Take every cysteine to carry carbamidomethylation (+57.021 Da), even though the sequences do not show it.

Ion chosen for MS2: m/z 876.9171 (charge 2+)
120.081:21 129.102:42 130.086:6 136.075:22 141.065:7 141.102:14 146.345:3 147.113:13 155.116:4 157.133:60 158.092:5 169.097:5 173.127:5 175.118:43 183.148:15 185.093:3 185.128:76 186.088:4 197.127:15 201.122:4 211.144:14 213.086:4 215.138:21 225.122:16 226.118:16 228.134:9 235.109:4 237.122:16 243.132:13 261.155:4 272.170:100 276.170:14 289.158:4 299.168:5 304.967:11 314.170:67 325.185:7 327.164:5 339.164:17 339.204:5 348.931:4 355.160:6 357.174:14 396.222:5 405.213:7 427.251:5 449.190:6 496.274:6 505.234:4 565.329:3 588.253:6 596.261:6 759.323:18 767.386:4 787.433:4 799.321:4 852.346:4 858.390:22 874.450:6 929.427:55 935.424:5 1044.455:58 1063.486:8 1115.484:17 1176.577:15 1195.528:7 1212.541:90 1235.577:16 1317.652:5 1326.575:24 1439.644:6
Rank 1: AIELNPAN(+0.98)AVYFCNR
Match confidence: confident, 99%
Mods: deamidation on N8 | Molecular formula: C77H117N21O24S | Mass error: -6.0 ppm | Bond coverage: 13 of 14 | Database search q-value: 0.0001 | Residues whose order the peaks leave open: A1-I2
Fragment assignments:
* 175.118 = y1
* 289.158 = y2
* 449.190 = y3
* 596.261 = y4
* 759.323 = y5
* 858.390 = y6
* 929.427 = y7
* 1044.455 = y8
* 1115.484 = y9
* 1212.541 = y10
* 1326.575 = y11
* 185.128 = b2
* 314.170 = b3
* 427.251 = b4
* 158.092 = y1-NH3
* 1195.528 = y10-NH3
* 157.133 = a2
* 141.102 = int PA-CO
* 169.097 = int PA
* 215.138 = int IE-CO
* 225.122 = int IE-H2O
* 228.134 = int LN
* 243.132 = int IE
* 325.185 = int LNP
* 339.164 = int ELN-H2O
* 355.160 = int PAN(+0.98)A
* 357.174 = int ELN
* 396.222 = int LNPA
* 120.081 = immonium F
* 136.075 = immonium Y

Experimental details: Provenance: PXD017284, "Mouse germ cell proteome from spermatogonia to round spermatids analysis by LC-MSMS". Derived from Mus musculus. Sample conditions: material: male germ cells; fraction: fraction 2. Proteins were proteolysed with trypsin. MS2 spectra: HCD, acquired on Q Exactive HF.